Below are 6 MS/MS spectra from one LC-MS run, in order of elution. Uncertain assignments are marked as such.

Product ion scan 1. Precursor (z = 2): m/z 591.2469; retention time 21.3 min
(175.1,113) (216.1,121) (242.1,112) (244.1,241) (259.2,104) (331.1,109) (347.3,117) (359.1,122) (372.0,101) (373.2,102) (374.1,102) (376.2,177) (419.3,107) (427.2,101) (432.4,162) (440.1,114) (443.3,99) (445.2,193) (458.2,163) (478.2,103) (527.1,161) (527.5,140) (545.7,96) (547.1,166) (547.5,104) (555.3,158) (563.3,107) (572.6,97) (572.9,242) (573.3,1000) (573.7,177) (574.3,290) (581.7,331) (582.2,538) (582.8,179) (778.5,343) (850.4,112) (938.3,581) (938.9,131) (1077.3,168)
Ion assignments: y3 331.1, y4 432.4, y7 778.5, y8 938.3, b2 244.1, b4-NH3 547.1, a2 216.1, a3 376.2, precursor-H2O++ 582.2
Sequence: NEC(+57.02)C(+57.02)GETLAK (90%)
Mods: carbamidomethylation on C3 and carbamidomethylation on C4; From protein: Solute-binding protein family 3/N-terminal domain-containing protein (AB1Y20_008719, A0AB34ISB2); Order not fixed by the main ion series: N1-E2, C4-E6, L8-K10

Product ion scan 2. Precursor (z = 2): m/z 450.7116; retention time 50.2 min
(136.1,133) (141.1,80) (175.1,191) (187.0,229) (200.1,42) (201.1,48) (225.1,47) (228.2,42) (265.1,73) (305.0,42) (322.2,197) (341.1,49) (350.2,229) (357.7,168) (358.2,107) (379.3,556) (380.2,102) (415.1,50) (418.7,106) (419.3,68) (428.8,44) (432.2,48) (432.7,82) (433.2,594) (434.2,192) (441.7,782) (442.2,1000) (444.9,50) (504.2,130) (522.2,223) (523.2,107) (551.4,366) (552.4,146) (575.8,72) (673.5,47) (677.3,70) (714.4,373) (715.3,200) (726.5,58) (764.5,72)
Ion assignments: y1 175.1, y2 322.2, y3 379.3, y5 551.4, y6 714.4, y6++ 357.7, y7++ 415.1, b2 187.0, b3 350.2, b5 522.2, y4-H2O 432.2, b5-H2O 504.2, b4-H2O or y4-NH3 433.2, precursor-H2O++ 441.7, imm Y 136.1, y3 isotope 380.2, y5 isotope 552.4, y6 isotope 715.3
Sequence: ADYTAGFR (99%)
Mods: none; From protein: DNA topoisomerase 1 (AB1Y20_000763, A0AB34KAH0); Order not fixed by the main ion series: T4-A5

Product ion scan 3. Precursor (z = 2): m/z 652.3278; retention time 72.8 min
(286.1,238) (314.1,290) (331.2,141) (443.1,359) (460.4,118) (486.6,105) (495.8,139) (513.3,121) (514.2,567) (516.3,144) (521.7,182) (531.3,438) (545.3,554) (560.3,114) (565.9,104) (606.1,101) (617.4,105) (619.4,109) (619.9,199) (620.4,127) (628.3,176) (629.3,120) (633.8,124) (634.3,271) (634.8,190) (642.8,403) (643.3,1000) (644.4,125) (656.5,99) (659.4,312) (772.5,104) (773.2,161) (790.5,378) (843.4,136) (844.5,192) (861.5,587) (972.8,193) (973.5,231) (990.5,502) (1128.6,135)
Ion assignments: y3 331.2, y4 460.4, y5 531.3, y6 659.4, y7 790.5, y8 861.5, y9 990.5, y9++ 495.8, y10++ 545.3, b3 314.1, b4 443.1, b5 514.2, b9 973.5, y5-H2O 513.3, y7-H2O 772.5, a3 286.1, y8-NH3 or b8 844.5, precursor-H2O++ 643.3
Sequence: (+42.01)-GDVEAMKAEIAK (99%)
Mods: acetylation on the N-terminus; From protein: Guanine nucleotide-binding protein subunit beta (AB1Y20_002127, A0AB34J882); Order not fixed by the main ion series: G1-D2, I10-K12

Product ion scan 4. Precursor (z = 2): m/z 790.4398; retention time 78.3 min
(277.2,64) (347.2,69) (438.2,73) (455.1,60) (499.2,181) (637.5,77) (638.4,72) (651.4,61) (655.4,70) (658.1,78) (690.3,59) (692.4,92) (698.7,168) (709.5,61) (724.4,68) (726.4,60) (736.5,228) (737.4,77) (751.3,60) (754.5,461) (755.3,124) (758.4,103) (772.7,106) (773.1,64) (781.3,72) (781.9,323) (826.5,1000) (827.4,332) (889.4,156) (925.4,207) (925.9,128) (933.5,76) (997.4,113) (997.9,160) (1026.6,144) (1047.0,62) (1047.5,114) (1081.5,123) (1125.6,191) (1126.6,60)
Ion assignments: y5 499.2, y8 826.5, y9 925.4, y11 1125.6, b5 455.1, b7 655.4, b8 754.5, b11 1081.5, b5-NH3 438.2, b7-H2O 637.5, b8-H2O 736.5, a8 726.4, precursor-H2O++ 781.9, b8 isotope 755.3, y8 isotope 827.4, y11 isotope 1126.6
Sequence: LGQGVSLVPTEPGAVR (90%)
Mods: none; Order not fixed by the main ion series: L1-V5, S6-L7, P9-E11, P12-R16

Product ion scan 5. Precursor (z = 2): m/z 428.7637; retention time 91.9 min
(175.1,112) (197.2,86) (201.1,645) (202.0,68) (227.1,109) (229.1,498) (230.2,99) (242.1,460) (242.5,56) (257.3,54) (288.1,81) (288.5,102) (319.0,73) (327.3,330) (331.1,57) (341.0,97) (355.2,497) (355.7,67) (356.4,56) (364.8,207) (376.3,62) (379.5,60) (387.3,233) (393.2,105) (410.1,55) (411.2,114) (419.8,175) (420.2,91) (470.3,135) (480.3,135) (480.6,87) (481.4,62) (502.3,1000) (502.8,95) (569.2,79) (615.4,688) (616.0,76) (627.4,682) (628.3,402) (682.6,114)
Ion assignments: y1 175.1, y2 288.1, y3 387.3, y4 502.3, y5 615.4, y6++ 364.8, b3 242.1, b4 355.2, b5 470.3, b6 569.2, precursor-H2O++ 419.8
Sequence: AGLLDVLR (99%)
Mods: none; From protein: Uncharacterized protein (AB1Y20_005818, A0AB34J0I2); Order not fixed by the main ion series: A1-G2

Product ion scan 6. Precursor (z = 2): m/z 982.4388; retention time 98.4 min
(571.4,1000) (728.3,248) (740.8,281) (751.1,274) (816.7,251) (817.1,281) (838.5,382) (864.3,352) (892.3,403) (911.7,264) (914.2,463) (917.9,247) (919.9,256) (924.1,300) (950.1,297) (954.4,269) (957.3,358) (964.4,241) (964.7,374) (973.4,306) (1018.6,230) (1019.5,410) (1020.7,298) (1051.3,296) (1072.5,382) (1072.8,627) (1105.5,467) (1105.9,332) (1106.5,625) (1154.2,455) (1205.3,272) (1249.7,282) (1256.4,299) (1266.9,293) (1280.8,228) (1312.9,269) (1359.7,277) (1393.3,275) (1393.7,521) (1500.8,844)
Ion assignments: y5 571.4, y9 1072.8, y13 1500.8, y13++ 751.1, b9 892.3, b13 1393.7, precursor-H2O++ 973.4
Sequence: GGGYEPESDPWAFPAVER (60%); alternatively something unlisted (40%)

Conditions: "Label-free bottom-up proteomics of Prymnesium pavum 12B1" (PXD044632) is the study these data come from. This one is from Prymnesium parvum. Recorded for this sample: strain: 12B1; material: lyophilized cell pellet; extract: tryptic peptides (urea/SDS lysate). The proteins had been digested by trypsin. Fragmentation by CID; spectra measured on Orbitrap Fusion. MS2 resolution: low (0.5 m/z tolerance).